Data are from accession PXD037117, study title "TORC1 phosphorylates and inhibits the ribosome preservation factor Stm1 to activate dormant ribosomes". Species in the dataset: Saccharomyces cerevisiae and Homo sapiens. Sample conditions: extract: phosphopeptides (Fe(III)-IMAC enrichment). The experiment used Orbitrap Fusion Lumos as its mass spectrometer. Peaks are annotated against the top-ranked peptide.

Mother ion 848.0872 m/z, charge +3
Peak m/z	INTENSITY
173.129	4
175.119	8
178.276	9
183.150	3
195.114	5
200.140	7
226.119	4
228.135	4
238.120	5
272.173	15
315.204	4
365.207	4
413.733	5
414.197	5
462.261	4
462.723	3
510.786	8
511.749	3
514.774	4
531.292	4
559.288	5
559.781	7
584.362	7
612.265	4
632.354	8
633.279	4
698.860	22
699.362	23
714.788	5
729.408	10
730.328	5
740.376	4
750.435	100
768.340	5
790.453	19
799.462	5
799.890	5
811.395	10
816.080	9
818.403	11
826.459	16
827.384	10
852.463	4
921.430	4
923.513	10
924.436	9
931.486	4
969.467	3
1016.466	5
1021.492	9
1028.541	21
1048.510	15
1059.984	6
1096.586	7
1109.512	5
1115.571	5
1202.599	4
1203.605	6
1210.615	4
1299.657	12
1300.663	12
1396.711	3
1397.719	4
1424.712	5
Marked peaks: -
Peptide call: not identified
Measured neutral mass: 2541.240 Da